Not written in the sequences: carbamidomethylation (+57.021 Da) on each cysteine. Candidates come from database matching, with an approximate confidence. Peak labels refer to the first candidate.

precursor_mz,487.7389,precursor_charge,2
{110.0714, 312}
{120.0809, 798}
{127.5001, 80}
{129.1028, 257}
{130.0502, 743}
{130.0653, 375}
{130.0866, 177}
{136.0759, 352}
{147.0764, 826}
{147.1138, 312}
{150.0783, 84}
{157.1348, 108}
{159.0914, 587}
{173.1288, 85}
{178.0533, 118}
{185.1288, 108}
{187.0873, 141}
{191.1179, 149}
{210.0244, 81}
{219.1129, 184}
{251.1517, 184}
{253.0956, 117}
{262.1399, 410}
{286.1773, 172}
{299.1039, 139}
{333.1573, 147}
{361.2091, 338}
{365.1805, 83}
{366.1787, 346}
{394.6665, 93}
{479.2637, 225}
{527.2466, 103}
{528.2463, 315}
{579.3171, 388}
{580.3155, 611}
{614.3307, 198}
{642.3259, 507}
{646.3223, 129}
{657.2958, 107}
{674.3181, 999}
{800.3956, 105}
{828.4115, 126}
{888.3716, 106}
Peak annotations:
| m/z | ion |
|---|---|
| 147.0764 | y1 +Q |
| 333.1573 | y2 +W |
| 251.1517 | b2 +LH |
| 366.1787 | b3 +D |
| 479.2637 | b4 +L |
| 642.3259 | b5 +Y |
| 828.4115 | b6 +W |
| 130.0502 | y1-NH3 |
| 614.3307 | a5 |
| 110.0714 | immonium H |
| 136.0759 | immonium Y |
| 159.0914 | immonium W |
Match: LHDLYWQ (prob. 98%)
Mods: none
Molecular formula: C47H63N11O12
Calculated monoisotopic mass: 973.4658 Da
Bond coverage: 5 of 6
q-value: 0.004
From protein: Myb-binding protein 1A (MYBBP1A, Q9BQG0)
Residues: 1131-1137
Protein's organism: Homo sapiens
Precursor neutral mass: 973.463 Da
Residues the ladder does not order: L1-H2

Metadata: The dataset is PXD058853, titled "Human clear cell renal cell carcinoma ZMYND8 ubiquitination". The specimen is from Homo sapiens. The study asks how the ubiquitin ligase adaptor SPOP modifies ZMYND8 in clear cell renal cell carcinoma and drives mTOR inhibitor resistance. For this dataset, tagged ZMYND8 was co-expressed with ubiquitin and SPOP in 293T cells and immunopurified (anti-HA or anti-Flag) to map ubiquitination sites. The sample: strain: HEK293T; material: cell lysate immunoprecipitate; genotype: overexpression of tagged ZMYND8, ubiquitin and SPOP. Proteolysis: trypsin. The measurements were made on LTQ Orbitrap Elite. The peak lists were processed by MaxQuant, which moves fragments of known charge to their 1+ m/z.